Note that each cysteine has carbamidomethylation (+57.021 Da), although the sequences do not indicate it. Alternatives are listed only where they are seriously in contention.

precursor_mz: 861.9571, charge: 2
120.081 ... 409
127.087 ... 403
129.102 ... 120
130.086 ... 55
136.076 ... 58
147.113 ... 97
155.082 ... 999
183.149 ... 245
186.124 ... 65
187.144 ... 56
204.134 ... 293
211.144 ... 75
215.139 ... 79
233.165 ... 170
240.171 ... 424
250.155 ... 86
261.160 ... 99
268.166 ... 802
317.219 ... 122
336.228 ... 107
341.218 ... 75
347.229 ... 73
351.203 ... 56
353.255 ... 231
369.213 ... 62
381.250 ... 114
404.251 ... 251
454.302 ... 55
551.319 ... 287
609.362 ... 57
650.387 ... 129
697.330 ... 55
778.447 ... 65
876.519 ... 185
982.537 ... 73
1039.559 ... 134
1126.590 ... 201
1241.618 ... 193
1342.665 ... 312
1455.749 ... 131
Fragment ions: {"120.081": "imm(F)", "127.087": "a2", "129.102": "y1-18", "130.086": "y1-17", "147.113": "y1", "155.082": "b2", "183.149": "int(PI-28)", "186.124": "y2-18", "187.144": "int(LT-28)", "204.134": "y2", "211.144": "int(PI)", "215.139": "int(LT)", "240.171": "a3", "250.155": "b3-18", "268.166": "b3", "317.219": "y3", "353.255": "a4", "381.250": "b4", "404.251": "y4", "551.319": "y5", "650.387": "y6", "778.447": "y7", "982.537": "y9", "1039.559": "y10", "1126.590": "y11", "1241.618": "y12", "1342.665": "y13", "1455.749": "y14"}
Peptide candidates: {"GPILTDSGGFQVFSLGK": "near certain"}
Formula: C79H123N19O24 | Calculated monoisotopic mass: 1721.8988 Da | Bond coverage: 14 of 16 | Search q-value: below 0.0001 | Source protein: Queuine tRNA-ribosyltransferase (tgt, B6EK65) | Position in protein: 84-100 | Taxon: Aliivibrio salmonicida | Measured neutral mass: 1721.900 Da | Residues the ladder does not order: G1-P2, G9-F10

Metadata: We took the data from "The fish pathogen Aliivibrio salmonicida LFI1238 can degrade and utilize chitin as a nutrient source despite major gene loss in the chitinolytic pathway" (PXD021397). The sample material stems from Aliivibrio salmonicida LFI1238. Sample details: strain: LFI1238; medium: minimal medium with 1% beta-chitin as sole carbon source; time: mid-exponential phase. Cleavage enzyme: trypsin. Instrument: Q Exactive; fragmentation: HCD.